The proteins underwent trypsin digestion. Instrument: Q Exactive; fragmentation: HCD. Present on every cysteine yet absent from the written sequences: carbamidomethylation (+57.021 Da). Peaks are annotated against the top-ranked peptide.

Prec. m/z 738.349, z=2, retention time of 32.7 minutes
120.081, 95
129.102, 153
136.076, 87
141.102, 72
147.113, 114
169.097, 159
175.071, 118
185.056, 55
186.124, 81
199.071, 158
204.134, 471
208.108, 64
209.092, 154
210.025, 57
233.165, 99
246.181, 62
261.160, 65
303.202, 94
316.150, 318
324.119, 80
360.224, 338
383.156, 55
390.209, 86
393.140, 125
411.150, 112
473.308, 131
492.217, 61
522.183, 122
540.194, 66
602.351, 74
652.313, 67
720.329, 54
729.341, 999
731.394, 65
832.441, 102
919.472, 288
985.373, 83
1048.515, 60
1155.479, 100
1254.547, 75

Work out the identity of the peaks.
147.113 -> y1 | 204.134 -> y2 | 303.202 -> y3 | 360.224 -> y4 | 473.308 -> y5 | 602.351 -> y6 | 731.394 -> y7 | 832.441 -> y8 | 919.472 -> y9 | 1048.515 -> y10 | 129.102 -> y1-H2O | 186.124 -> y2-H2O | 208.108 -> b2-H2O | 209.092 -> b2-NH3 | 324.119 -> b3-NH3 | 411.150 -> b4-NH3 | 540.194 -> b5-NH3 | 985.373 -> b9-H2O | 1155.479 -> b11-H2O | 1254.547 -> b12-H2O | 729.341 -> precursor-H2O++

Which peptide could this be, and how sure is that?
QPDSESTEEIGVGK
ID confidence: 99%

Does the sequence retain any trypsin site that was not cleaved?
Zero.

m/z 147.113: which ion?
m/z 147.113 is identified as y1, representing the last residue (K), charge 1+.